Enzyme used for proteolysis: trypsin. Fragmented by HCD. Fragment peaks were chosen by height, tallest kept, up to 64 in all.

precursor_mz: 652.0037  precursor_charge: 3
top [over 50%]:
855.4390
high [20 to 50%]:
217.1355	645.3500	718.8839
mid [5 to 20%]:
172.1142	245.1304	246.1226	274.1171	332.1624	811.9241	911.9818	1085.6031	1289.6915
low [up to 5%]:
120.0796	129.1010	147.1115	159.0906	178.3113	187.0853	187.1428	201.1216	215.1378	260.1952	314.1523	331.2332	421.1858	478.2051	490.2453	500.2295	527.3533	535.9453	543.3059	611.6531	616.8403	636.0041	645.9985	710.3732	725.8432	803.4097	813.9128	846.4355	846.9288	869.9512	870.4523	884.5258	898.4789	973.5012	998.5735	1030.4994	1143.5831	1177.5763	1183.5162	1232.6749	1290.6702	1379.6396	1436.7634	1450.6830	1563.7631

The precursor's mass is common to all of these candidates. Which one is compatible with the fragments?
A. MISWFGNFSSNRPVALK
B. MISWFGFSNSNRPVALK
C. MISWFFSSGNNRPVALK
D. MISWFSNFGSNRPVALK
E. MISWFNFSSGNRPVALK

B (MISWFGFSNSNRPVALK). b and y ion matches: 16 for A, 19 for B, 13 for C, 14 for D and 13 for E.

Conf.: very high, 99%
Peak annotations: y(1) = 147.1115, y(2) = 260.1952, y(3) = 331.2332, y(5) = 527.3533, y(8) = 884.5258, y(9) = 998.5735, y(10) = 1085.6031, y(10) 2+ = 543.3059, y(11) = 1232.6749, y(11) 2+ = 616.8403, y(12) = 1289.6915, y(12) 2+ = 645.3500, y(13) = 1436.7634, y(13) 2+ = 718.8839, y(14) 2+ = 811.9241, y(15) 2+ = 855.4390, y(16) 2+ = 911.9818, b(2) = 245.1304, b(3) = 332.1624, y(1)-H2O = 129.1010, y(13)-NH3 2+ = 710.3732, y(14)-NH3 2+ = 803.4097, y(15)-H2O 2+ = 846.4355, y(15)-NH3 2+ = 846.9288, b(3)-H2O = 314.1523, b(4)-H2O = 500.2295, a(2) = 217.1355, precursor-H2O 3+ = 645.9985, int IS = 201.1216, int SW-CO = 246.1226, int SW = 274.1171, int SWF = 421.1858, int SWFG = 478.2051, imm F = 120.0796, imm W = 159.0906